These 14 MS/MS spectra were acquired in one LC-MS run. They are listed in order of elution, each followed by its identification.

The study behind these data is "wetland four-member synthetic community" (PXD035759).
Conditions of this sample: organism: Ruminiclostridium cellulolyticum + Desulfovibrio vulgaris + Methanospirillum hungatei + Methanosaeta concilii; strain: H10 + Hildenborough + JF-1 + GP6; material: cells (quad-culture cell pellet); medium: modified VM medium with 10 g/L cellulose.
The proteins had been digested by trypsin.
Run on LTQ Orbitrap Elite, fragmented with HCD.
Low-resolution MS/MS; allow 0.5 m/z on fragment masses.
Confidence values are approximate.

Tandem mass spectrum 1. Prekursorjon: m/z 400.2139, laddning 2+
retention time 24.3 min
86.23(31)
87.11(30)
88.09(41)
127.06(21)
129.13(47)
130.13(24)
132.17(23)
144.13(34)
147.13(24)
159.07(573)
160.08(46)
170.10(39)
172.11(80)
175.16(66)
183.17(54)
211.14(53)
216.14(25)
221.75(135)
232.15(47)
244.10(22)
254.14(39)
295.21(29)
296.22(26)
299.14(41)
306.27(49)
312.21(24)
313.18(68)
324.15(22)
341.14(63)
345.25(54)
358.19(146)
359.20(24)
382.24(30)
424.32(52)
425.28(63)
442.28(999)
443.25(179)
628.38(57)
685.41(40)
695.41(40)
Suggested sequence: NGWPLGR (very high)
Backbone bonds with an ion: 6 of 6
Protein: Baseplate protein J-like domain-containing protein (Ccel_1513, B8I239)
Residues whose order the peaks leave open: none
Matched peaks: 86.23 imm L/I | 144.13 a2 | 159.07 imm W | 172.11 b2 | 175.16 y1 | 221.75 y4++ | 232.15 y2 | 341.14 b3-NH3 | 345.25 y3 | 358.19 b3 | 359.20 b3 isotope | 424.32 y4-H2O | 425.28 y4-NH3 | 442.28 y4 | 443.25 y4 isotope | 628.38 y5 | 685.41 y6

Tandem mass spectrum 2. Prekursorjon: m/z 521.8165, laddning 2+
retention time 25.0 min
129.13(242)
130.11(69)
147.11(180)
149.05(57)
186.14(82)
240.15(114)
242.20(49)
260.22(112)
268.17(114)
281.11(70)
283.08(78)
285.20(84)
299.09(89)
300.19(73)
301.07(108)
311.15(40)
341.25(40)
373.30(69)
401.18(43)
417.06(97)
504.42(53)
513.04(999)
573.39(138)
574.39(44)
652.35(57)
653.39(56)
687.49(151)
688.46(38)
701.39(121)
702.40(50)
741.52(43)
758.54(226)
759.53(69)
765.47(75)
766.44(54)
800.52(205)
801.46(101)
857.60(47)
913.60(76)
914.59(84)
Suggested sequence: QGVANSILIK (very high)
Backbone bonds with an ion: 8 of 9
Protein: Enolase (eno, B8I4U1)
Residues whose order the peaks leave open: S6-I7
Matched peaks: 129.13 y1-H2O | 147.11 y1 | 186.14 b2 | 242.20 y2-H2O | 260.22 y2 | 268.17 b3-NH3 | 285.20 b3 | 373.30 y3 | 513.04 precursor-H2O++ | 573.39 y5 | 574.39 y5 isotope | 652.35 b7-H2O | 687.49 y6 | 688.46 y6 isotope | 741.52 y7-NH3 | 758.54 y7 | 759.53 y7 isotope | 765.47 b8-H2O | 857.60 y8 | 914.59 y9

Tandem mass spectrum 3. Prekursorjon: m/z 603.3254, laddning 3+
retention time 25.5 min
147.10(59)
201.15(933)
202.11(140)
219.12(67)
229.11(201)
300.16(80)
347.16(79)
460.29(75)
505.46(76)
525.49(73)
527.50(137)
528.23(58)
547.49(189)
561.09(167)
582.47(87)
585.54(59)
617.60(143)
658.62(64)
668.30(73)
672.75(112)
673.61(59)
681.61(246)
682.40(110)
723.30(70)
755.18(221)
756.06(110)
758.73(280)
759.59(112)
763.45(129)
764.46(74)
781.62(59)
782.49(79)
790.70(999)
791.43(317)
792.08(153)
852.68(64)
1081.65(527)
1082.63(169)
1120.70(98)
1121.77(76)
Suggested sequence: DIAM[Oxidation]QIAASKPEYVKK (very high)
Backbone bonds with an ion: 8 of 15
Protein: Elongation factor Ts (tsf, B8I6D3)
Residues whose order the peaks leave open: D1-I2, A8-K10, P11-K15
Matched peaks: 147.10 y1 | 201.15 a2 | 229.11 b2 | 300.16 b3 | 525.49 y9++ | 527.50 y14+++ | 561.09 y10++ | 617.60 y11++ | 681.61 y12++ | 755.18 y13++ | 758.73 b14-H2O++ or b14-NH3++ | 763.45 y6 | 764.46 y6 isotope | 781.62 y14-H2O++ | 790.70 y14++ | 1120.70 y10 | 1121.77 y10 isotope

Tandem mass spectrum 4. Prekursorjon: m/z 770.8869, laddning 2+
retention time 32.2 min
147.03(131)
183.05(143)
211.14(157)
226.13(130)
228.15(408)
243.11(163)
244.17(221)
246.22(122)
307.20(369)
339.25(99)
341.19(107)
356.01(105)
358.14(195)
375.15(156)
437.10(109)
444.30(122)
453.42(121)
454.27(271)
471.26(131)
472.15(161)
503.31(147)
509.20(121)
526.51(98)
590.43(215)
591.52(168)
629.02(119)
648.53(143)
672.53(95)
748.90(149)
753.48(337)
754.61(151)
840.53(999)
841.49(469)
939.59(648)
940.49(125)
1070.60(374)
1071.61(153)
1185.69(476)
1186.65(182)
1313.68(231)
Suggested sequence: LNQDMVSYSGSIVK (very high)
Backbone bonds with an ion: 10 of 13
Protein: cellulase (Ccel_1231, B8I0L2)
Residues whose order the peaks leave open: L1-N2, G10-I12
Matched peaks: 147.03 y1 | 211.14 b2-NH3 | 228.15 b2 | 246.22 y2 | 339.25 b3-NH3 | 453.42 b4-H2O | 454.27 b4-NH3 | 471.26 b4 | 503.31 y5 | 590.43 y6 | 648.53 y12-H2O++ | 753.48 y7 | 754.61 y7 isotope | 840.53 y8 | 841.49 y8 isotope | 939.59 y9 | 940.49 y9 isotope | 1070.60 y10 | 1071.61 y10 isotope | 1185.69 y11 | 1186.65 y11 isotope | 1313.68 y12

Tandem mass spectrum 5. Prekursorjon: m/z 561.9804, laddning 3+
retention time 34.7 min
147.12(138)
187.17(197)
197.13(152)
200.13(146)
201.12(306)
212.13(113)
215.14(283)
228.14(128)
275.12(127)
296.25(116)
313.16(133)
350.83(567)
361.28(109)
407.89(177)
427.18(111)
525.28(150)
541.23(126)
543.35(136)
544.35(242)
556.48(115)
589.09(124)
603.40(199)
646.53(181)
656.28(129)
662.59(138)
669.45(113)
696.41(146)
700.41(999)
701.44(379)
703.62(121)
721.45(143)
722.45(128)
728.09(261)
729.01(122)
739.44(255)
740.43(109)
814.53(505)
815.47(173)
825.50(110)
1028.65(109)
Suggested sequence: ELAQTLTINPNTIQK (very high)
Backbone bonds with an ion: 8 of 14
Protein: Transcriptional regulator, GntR family (Ccel_2604, B8I6U0)
Residues whose order the peaks leave open: E1-L2, A3-T5, T7-I8, N11-I13
Matched peaks: 147.12 y1 | 215.14 a2 | 275.12 y2 | 296.25 b3-H2O | 350.83 y6++ | 407.89 y7++ | 525.28 b5-H2O | 541.23 b10++ | 543.35 b5 | 603.40 y5 | 656.28 b6 | 696.41 b13-H2O++ | 700.41 y6 | 701.44 y6 isotope | 721.45 y13++ | 739.44 b7-H2O | 740.43 b7-H2O isotope | 814.53 y7 | 815.47 y7 isotope | 1028.65 y9

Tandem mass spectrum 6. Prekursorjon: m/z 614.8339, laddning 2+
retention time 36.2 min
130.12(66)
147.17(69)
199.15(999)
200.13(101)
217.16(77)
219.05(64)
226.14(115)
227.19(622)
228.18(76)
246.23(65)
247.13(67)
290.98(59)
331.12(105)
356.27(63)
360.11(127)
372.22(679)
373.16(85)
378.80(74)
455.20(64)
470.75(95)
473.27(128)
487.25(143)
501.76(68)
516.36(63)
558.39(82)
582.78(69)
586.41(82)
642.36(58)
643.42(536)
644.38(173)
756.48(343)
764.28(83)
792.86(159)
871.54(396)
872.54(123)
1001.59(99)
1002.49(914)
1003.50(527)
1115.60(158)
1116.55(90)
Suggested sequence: ILMDLGVDPQK (very high)
Backbone bonds with an ion: 8 of 10
Protein: ATPase AAA-2 domain protein (Ccel_0327, B8I5P7)
Residues whose order the peaks leave open: G6-V7, P9-Q10
Matched peaks: 130.12 y1-NH3 | 147.17 y1 | 199.15 a2 | 227.19 b2 | 372.22 y3 | 373.16 y3 isotope | 378.80 y7++ | 455.20 b4-H2O | 473.27 b4 | 487.25 y4 | 501.76 y9++ | 558.39 y10++ or a5 | 586.41 b5 or y5 | 643.42 y6 | 644.38 y6 isotope | 756.48 y7 | 871.54 y8 | 872.54 y8 isotope | 1002.49 y9 | 1003.50 y9 isotope | 1115.60 y10 | 1116.55 y10 isotope

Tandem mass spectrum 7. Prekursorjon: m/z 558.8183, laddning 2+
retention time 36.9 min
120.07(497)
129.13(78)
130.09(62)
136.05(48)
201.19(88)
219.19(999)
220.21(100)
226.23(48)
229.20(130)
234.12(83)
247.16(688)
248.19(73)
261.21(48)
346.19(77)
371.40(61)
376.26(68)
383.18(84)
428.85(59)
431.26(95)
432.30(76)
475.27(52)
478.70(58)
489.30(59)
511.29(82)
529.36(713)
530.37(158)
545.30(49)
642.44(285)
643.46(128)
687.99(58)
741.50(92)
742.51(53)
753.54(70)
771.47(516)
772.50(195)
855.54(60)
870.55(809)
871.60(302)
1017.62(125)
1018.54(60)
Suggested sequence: VFVELPGVEK (very high)
Backbone bonds with an ion: 7 of 9
Protein: Heat shock protein Hsp20, putative (MCON_1959, F4BWP4)
Residues whose order the peaks leave open: V8-K10
Matched peaks: 120.07 imm F | 129.13 y1-H2O | 219.19 a2 | 229.20 b2-H2O | 247.16 b2 | 346.19 b3 | 432.30 y4 | 475.27 b4 | 511.29 y5-H2O | 529.36 y5 | 530.37 y5 isotope | 642.44 y6 | 643.46 y6 isotope | 742.51 b7 | 753.54 y7-H2O | 771.47 y7 | 772.50 y7 isotope | 870.55 y8 | 871.60 y8 isotope | 1017.62 y9 | 1018.54 y9 isotope

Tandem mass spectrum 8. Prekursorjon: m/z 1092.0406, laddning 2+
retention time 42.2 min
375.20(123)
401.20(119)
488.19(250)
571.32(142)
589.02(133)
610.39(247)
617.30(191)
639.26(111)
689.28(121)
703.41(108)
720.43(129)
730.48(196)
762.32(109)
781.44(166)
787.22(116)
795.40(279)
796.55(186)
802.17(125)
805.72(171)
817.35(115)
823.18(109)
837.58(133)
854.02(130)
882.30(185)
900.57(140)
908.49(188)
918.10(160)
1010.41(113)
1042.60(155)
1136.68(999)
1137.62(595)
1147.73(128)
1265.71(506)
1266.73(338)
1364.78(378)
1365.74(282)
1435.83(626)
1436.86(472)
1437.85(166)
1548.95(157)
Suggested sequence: LESGM[Oxidation]TIAVEPMINAGGYSVK (high)
Backbone bonds with an ion: 8 of 20
Protein: Methionine aminopeptidase (map, B8I801)
Residues whose order the peaks leave open: L1-T6, P11-M12, N14-A15, G16-K21
Matched peaks: 610.39 y6 | 617.30 b6-H2O | 720.43 a7 | 730.48 b7-H2O | 795.40 y8 | 796.55 y8 isotope | 900.57 b9-H2O | 908.49 y9 | 1136.68 y11 | 1137.62 y11 isotope | 1265.71 y12 | 1266.73 y12 isotope | 1364.78 y13 | 1365.74 y13 isotope | 1435.83 y14 | 1436.86 y14 isotope | 1548.95 y15

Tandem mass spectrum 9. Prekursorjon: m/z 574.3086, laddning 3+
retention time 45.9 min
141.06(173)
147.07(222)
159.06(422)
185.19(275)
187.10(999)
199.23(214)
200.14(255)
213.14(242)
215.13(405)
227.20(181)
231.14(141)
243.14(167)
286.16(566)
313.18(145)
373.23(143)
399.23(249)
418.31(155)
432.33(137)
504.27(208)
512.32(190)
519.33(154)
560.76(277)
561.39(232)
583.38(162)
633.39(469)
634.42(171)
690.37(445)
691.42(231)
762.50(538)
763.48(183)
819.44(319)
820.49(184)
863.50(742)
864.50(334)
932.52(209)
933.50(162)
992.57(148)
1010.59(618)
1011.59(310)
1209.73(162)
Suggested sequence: GEVLLAQFTENTSAIK (very high)
Backbone bonds with an ion: 12 of 15
Protein: Transcription attenuation protein MtrB (Ccel_1460, B8I1Y8)
Residues whose order the peaks leave open: G1-E2, S13-I15
Matched peaks: 147.07 y1 | 159.06 a2 | 187.10 b2 | 200.14 b4++ | 243.14 y2-NH3 | 286.16 b3 | 313.18 y3-H2O | 399.23 b4 | 418.31 y4 | 432.33 y8++ | 512.32 b5 | 519.33 y5 | 583.38 b6 | 633.39 y6 | 634.42 y6 isotope | 762.50 y7 | 763.48 y7 isotope | 863.50 y8 | 864.50 y8 isotope | 992.57 y9-H2O | 1010.59 y9 | 1011.59 y9 isotope | 1209.73 y11

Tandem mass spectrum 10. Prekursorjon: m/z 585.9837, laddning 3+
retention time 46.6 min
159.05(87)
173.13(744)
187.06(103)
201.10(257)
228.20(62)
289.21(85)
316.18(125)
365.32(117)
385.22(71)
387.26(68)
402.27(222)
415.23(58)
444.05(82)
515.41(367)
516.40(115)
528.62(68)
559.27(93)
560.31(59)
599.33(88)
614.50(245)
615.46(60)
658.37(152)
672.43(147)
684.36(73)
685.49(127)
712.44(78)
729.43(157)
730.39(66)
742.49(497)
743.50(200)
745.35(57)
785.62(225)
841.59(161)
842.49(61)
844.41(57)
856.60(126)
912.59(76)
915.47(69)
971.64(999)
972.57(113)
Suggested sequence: GEPFEGQVAVGAVILNR (very high)
Backbone bonds with an ion: 11 of 16
Protein: Spore cortex-lytic enzyme (Ccel_0035, B8I3U6)
Residues whose order the peaks leave open: G1-E2, P3-E5, G6-Q7, N16-R17
Matched peaks: 159.05 a2 | 187.06 b2 | 289.21 y2 | 385.22 y3-NH3 | 402.27 y3 | 515.41 y4 | 516.40 y4 isotope | 560.31 b5 | 599.33 b6-H2O or y12++ | 614.50 y5 | 615.46 y5 isotope | 685.49 y6 | 742.49 y7 | 743.50 y7 isotope | 745.35 b7 | 785.62 y15++ | 841.59 y8 | 842.49 y8 isotope | 844.41 b8 | 912.59 y9 | 915.47 b9

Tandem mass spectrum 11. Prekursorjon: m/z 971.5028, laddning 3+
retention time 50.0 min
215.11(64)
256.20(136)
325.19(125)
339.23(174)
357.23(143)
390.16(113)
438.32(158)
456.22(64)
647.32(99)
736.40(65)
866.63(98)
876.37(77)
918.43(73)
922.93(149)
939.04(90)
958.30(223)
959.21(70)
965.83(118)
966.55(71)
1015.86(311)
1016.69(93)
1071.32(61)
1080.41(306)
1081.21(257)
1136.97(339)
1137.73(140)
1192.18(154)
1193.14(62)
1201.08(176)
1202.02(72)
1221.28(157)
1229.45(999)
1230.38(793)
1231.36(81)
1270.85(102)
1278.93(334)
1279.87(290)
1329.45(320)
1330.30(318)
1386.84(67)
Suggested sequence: AALTVGQLEDAIRTINEQLNDSAVNEK (high)
Backbone bonds with an ion: 12 of 26
Protein: Uncharacterized protein (Ccel_0835, B8I8H9)
Residues whose order the peaks leave open: A1-L3, I12-L19, N20-D21, S22-V24, N25-K27
Matched peaks: 256.20 b3 | 339.23 b4-H2O | 357.23 b4 | 390.16 y3 | 438.32 b5-H2O | 456.22 b5 | 647.32 y6 | 736.40 b8-H2O | 876.37 y8 | 922.93 y16++ | 958.30 y17++ | 965.83 precursor-H2O+++ | 1015.86 y18++ | 1071.32 y19-H2O++ | 1080.41 y19++ | 1136.97 y20++ | 1201.08 y21++ | 1229.45 y22++ | 1278.93 y23++ | 1329.45 y24++

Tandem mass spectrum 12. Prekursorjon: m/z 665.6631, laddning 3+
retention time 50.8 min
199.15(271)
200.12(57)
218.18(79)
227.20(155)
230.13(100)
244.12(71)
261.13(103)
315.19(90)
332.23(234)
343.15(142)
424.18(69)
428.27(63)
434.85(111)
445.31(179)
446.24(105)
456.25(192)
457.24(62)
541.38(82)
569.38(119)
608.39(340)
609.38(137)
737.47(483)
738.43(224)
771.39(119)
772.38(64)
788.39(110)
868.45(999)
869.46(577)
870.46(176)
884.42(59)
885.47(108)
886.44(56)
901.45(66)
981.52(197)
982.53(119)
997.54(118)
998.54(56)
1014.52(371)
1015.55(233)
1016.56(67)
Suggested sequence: IINDLSDNEIMEYLNAK (very high)
Backbone bonds with an ion: 12 of 16
Protein: Uncharacterized protein (Ccel_0183, B8I4L7)
Residues whose order the peaks leave open: N3-D4, S6-D7, A16-K17
Matched peaks: 199.15 a2 | 218.18 y2 | 227.20 b2 | 315.19 y3-NH3 | 332.23 y3 | 445.31 y4 | 456.25 b4 | 457.24 b4 isotope | 541.38 a5 | 569.38 b5 | 608.39 y5 | 609.38 y5 isotope | 737.47 y6 | 738.43 y6 isotope | 771.39 b7 | 772.38 b7 isotope | 868.45 y7 | 869.46 y7 isotope | 885.47 b8 | 886.44 b8 isotope | 981.52 y8 | 982.53 y8 isotope | 1014.52 b9 | 1015.55 b9 isotope

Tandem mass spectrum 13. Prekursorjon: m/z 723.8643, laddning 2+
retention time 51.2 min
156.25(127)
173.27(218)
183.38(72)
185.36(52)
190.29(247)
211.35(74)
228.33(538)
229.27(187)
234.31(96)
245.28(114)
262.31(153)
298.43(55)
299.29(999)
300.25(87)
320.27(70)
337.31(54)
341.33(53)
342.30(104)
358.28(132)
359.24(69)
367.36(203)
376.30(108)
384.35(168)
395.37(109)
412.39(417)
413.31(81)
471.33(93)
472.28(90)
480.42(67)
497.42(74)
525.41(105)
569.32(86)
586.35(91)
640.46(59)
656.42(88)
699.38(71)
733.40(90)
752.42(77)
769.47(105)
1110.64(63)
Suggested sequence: LNALIDELNNFNG (very high)
Backbone bonds with an ion: 8 of 12
Protein: Methyl-accepting chemotaxis sensory transducer (Ccel_2886, B8I880)
Residues whose order the peaks leave open: L1-N2, L8-N10, N12-G13
Matched peaks: 190.29 y2 | 211.35 b2-NH3 | 228.33 b2 | 299.29 b3 | 320.27 y3-NH3 | 337.31 y3 | 384.35 a4 | 395.37 b4-NH3 | 412.39 b4 | 413.31 b4 isotope | 497.42 a5 | 525.41 b5 | 640.46 b6 | 752.42 b7-NH3 | 769.47 b7 | 1110.64 b10

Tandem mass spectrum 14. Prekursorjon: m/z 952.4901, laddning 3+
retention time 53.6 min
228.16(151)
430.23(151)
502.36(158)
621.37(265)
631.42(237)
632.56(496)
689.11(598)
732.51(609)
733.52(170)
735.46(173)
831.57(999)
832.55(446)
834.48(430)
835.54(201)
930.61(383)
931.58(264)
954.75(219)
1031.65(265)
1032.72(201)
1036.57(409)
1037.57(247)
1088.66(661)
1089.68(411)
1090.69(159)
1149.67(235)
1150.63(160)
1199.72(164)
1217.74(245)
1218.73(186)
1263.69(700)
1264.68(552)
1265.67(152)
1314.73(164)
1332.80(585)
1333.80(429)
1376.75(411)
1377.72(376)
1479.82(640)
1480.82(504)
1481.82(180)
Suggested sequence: KYTEVNVSDLNIFDEGTVVTEELLK (very high)
Backbone bonds with an ion: 16 of 24
Protein: Large ribosomal subunit protein uL15 (rplO, B8I7Z8)
Residues whose order the peaks leave open: K1-V5, S8-D9, E22-K25
Matched peaks: 502.36 y4 | 621.37 b5 | 631.42 y5 | 632.56 b11++ | 689.11 b12++ | 732.51 y6 | 733.52 y6 isotope | 735.46 b6 | 831.57 y7 | 832.55 y7 isotope | 834.48 b7 | 835.54 b7 isotope | 930.61 y8 | 931.58 y8 isotope | 954.75 b17-H2O++ | 1031.65 y9 | 1032.72 y9 isotope | 1036.57 b9 | 1037.57 b9 isotope | 1088.66 y10 | 1089.68 y10 isotope | 1149.67 b10 | 1150.63 b10 isotope | 1199.72 y11-H2O | 1217.74 y11 | 1218.73 y11 isotope | 1263.69 b11 | 1264.68 b11 isotope | 1314.73 y12-H2O | 1332.80 y12 | 1333.80 y12 isotope | 1376.75 b12 | 1377.72 b12 isotope | 1479.82 y13 | 1480.82 y13 isotope